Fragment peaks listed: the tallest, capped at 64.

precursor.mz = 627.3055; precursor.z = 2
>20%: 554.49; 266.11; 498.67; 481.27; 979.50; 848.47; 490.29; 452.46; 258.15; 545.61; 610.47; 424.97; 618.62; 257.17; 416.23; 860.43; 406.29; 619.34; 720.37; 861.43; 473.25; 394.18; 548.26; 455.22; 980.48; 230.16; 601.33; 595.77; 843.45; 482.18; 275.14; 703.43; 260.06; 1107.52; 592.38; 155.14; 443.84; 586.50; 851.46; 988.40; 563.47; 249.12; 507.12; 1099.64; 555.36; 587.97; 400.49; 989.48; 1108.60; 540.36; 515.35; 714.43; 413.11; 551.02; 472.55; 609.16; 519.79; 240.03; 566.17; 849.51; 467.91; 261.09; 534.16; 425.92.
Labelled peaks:
* 275.14 = y2 +QQ
* 406.29 = y3 +M
* 534.16 = y4 +Q
* 860.43 = y7 +PTQ
* 988.40 = y8 +K
* 266.11 = b2 +HQ
* 394.18 = b3 +K
* 592.38 = b5 +PT
* 720.37 = b6 +Q
* 848.47 = b7 +Q
* 979.50 = b8 +M
* 490.29 = b8 2+
* 1107.52 = b9 +Q
* 257.17 = y2-H2O
* 249.12 = b2-NH3
* 473.25 = b4-H2O
* 618.62 = parent-H2O 2+
* 849.51 = b7 isotope
* 980.48 = b8 isotope
* 1108.60 = b9 isotope
Peptide candidates: {"HQKPTQQMQQ": 0.99}
PTMs: none | Intensity explained: 35% | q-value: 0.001 | Observed mass: 1252.596 Da | Termini: one end was not made by the enzyme | Order taken from the database: H1-Q2, P4-T5

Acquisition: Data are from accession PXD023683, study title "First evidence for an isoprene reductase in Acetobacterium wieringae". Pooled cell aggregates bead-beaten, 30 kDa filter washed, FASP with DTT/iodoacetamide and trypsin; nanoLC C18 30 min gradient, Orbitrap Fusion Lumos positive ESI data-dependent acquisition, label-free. The sample: organism: enrichment culture (Acetobacterium wieringae and Comamonas sp.); material: cells; medium: H2/bicarbonate minimal medium; treatment: isoprene; time: 10 days. Protease for the digest: trypsin. Acquisition: HCD on Orbitrap Fusion Lumos. Fragment masses are of low resolution, good to about 0.5 m/z.